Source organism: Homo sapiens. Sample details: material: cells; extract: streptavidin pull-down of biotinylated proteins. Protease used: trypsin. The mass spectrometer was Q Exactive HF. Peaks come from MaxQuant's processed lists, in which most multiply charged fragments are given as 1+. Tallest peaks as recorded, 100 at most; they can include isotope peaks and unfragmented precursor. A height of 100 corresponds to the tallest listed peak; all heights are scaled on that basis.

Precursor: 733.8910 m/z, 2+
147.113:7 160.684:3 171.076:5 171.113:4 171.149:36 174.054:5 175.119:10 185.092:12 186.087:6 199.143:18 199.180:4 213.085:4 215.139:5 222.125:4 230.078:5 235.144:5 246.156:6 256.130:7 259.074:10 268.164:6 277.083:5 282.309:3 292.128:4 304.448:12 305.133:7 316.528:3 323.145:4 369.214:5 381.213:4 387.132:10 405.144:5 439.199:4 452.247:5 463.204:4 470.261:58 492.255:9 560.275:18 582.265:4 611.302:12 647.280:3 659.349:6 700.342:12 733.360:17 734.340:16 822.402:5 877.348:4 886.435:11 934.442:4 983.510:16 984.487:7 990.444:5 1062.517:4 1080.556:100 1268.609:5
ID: VVSTPPSVTEPPEK - near certain, 99%
Modifications: none | Molecular formula: C65H107N15O23 | Theoretical neutral mass: 1465.7664 Da | Precursor error: +0.7 ppm | Intensity explained: 57% | Bonds covered: 7 of 13 | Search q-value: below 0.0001 | Protein match: A-kinase anchor protein 1, mitochondrial (AKAP1, Q92667) | Protein's organism: Homo sapiens
Assigned peaks:
y1 +K: 147.113
y4 +PPE: 470.261
y6 +TE: 700.342
y8 +SV: 886.435
y9 +P: 983.510
y9^2+: 492.255
y10 +P: 1080.556
b2 +VV: 199.143
y4-18: 452.247
y5-17: 582.265
b3-18: 268.164
b4-18: 369.214
a2: 171.149
PS internal: 185.092
PPSV internal: 381.213
PPSVTE internal: 611.302